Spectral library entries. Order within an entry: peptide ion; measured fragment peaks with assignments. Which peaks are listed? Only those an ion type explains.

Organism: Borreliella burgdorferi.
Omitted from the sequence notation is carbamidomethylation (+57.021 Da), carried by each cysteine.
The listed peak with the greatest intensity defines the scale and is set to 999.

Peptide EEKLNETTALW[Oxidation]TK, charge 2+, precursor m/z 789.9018
129.1024 999 y1-H2O
130.0864 67 y1-NH3
147.1130 146 y1
230.1505 82 y2-H2O
231.0982 103 a2
241.0821 49 b2-H2O
244.0935 57 int(NE)
248.1610 358 y2
286.1196 74 int(W[Oxidation]T-H2O)
304.1307 50 int(W[Oxidation]T)
316.1672 42 int(LW[Oxidation])
369.1780 72 b3-H2O
432.2257 356 y3-H2O
450.2364 165 y3
482.2633 211 b4-H2O
500.2739 136 b4
563.3210 134 y4
596.3054 44 b5-H2O
634.3596 66 y5
660.8674 53 y11(2+)
735.4073 84 y6
780.9018 53 p-H2O(2+)
836.4562 188 y7
947.4915 44 y8-H2O
965.4989 120 y8
1016.4984 40 b9
1061.5312 66 y9-H2O
1062.5201 45 y9-NH3
1079.5426 327 y9
1192.6279 215 y10
Conf.: very strong, 99%